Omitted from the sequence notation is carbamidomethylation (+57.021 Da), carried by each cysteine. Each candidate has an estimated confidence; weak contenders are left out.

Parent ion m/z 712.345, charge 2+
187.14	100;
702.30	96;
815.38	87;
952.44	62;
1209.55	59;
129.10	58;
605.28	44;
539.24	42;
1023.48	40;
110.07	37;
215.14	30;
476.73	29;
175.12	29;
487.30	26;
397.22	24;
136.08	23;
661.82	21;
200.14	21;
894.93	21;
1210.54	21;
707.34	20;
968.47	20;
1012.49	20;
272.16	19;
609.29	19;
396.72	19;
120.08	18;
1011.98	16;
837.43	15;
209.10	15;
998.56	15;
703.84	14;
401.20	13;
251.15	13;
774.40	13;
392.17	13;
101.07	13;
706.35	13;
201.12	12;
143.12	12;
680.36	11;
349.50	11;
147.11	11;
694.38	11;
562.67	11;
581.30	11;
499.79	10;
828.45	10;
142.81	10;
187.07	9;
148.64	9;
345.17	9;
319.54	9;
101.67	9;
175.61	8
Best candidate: TLGEAHLYFGCR
ID confidence: 99%
Matched intensity: 63%; Cleavages seen: 10 of 11; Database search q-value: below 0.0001; From protein: Bifunctional cytochrome P450/NADPH--P450 reductase (BATR1942_01195, A0ABN3Z921); Species: Bacillus atrophaeus; Residues the ladder does not order: G10-C11
Assigned peaks: 110.07 -> imm H, 120.08 -> imm F, 136.08 -> imm Y, 175.12 -> y1, 187.07 -> GE internal, 187.14 -> a2, 209.10 -> AH internal, 215.14 -> b2, 251.15 -> HL internal, 272.16 -> b3, 392.17 -> y3, 401.20 -> b4, 476.73 -> y7 2+, 539.24 -> y4, 581.30 -> a6, 605.28 -> y10 2+, 609.29 -> b6, 661.82 -> y11 2+, 702.30 -> y5, 703.84 -> precursor-NH3 2+, 815.38 -> y6, 952.44 -> y7, 1023.48 -> y8, 1209.55 -> y10

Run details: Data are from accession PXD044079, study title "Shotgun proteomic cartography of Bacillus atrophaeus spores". Source species: Bacillus atrophaeus ATCC 9372. Recorded for this sample: strain: ATCC 9372; material: spores; extract: SDS-PAGE single band, trypsin digest. The protease here was trypsin. Note that the instrument was Q Exactive HF.